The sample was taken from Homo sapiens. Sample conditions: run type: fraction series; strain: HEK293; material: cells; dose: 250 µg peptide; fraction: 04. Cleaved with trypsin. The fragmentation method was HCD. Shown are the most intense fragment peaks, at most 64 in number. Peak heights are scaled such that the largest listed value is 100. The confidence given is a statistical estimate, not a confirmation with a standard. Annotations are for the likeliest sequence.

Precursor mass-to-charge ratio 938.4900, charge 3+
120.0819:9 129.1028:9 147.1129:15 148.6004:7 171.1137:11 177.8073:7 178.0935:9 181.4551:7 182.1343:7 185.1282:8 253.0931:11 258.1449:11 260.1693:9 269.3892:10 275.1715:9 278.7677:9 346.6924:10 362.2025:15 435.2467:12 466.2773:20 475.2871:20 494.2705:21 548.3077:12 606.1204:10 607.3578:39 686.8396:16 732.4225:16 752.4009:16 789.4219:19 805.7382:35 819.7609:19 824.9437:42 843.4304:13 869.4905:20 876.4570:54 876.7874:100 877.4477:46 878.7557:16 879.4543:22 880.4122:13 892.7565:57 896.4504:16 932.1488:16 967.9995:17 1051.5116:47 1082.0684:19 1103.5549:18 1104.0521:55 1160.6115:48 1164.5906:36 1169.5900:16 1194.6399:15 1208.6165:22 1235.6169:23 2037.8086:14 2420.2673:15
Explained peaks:
* 147.1129 = y1 +K
* 275.1715 = y2 +Q
* 362.2025 = y3 +S
* 475.2871 = y4 +L
* 879.4543 = y8
* 1051.5116 = y10 +GD
* 1164.5906 = y11 +L
* 1235.6169 = y12 +A
* 686.8396 = y13^2+ +H
* 1103.5549 = y20^2+
* 876.7874 = y24^3+
* 185.1282 = b2 +AL
* 494.2705 = b5 +TAH
* 607.3578 = b6 +L
* 789.4219 = b14^2+
* 824.9437 = b15^2+ +A
* 1169.5900 = b22^2+
* 129.1028 = y1-H2O
* 258.1449 = y2-NH3
* 752.4009 = b7-H2O
* 1194.6399 = b11-NH3
* 466.2773 = a5
* 932.1488 = p-H2O^3+
* 171.1137 = internal LG
* 120.0819 = Imm-F
* 1104.0521 = y20^2+ 13C
Candidates:
- ALTAHLYSLLQTQHALGDAFADLSQK picked at isotope +1 0.85
Modifications: none
Formula: C126H198N34O39
Calculated mass: 2811.4555 Da
Cleavages seen: 12 of 25
Source protein: Arfaptin-2 (ARFIP2, P53365)
Protein positions: 149-174
Protein's organism: Homo sapiens